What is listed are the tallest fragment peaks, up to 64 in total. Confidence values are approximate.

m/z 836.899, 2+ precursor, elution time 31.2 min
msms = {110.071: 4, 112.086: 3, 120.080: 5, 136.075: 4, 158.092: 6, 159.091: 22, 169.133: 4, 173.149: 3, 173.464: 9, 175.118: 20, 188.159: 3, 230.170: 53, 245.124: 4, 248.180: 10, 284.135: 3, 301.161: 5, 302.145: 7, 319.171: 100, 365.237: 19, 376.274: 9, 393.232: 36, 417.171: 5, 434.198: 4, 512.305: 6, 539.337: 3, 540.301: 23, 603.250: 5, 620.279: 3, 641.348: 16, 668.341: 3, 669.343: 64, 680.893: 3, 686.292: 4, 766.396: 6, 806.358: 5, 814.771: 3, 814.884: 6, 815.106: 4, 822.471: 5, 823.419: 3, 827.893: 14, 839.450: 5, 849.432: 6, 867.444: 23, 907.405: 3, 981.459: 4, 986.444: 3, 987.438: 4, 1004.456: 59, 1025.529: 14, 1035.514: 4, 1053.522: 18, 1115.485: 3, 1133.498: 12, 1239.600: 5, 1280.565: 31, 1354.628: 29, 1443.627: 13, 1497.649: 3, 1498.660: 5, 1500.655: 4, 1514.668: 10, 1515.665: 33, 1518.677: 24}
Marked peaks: y3 (319.171); b3 (669.343); y8 (1004.456); whole tag (230.170); b1 (393.232); y10 (1280.565); b8 (1354.628); b2 (540.301); b5 (867.444); imm(W) (159.091); y1 (175.118); a1 (365.237); b6 (1053.522); a3 (641.348); parent-18^2 (827.893); a6 (1025.529); y9 (1133.498); y3-17 (302.145); b5-18 (849.432); a2 (512.305); b4 (766.396); y1-17 (158.092); y3-18 (301.161); y4-17 (417.171); y6 (806.358); imm(F) (120.080); b7 (1239.600); y5-17 (603.250); a5 (839.450); y4 (434.198); y8-17 (987.438); y2-17 (245.124); imm(Y) (136.075); internal PTWWD (686.292); b6-18 (1035.514); imm(R-17) (112.086); y5 (620.279); y8-18 (986.444); y9-18 (1115.485); y7 (907.405)
Rank 1: [TMT6plex]-YFEPTWWDGSR
ID confidence: 0.99
Modifications: a TMT 6/10/11-plex tag on the N-terminus; Chemical formula: C77[13C]4H106N17[15N]O21; Order taken from the database: G9-S10

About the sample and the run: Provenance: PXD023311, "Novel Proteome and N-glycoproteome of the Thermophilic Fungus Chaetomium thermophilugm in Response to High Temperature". Species: Thermochaetoides thermophila. Experimental condition: strain: CGMCC 3.17990; material: mycelium; medium: CCM medium; time: 3 days growth; temperature: 30, 50 and 55 °C mixed in one TMT set; fraction: 6. The sample was digested using trypsin. Fragmentation was carried out by HCD, with Q Exactive Plus as the instrument.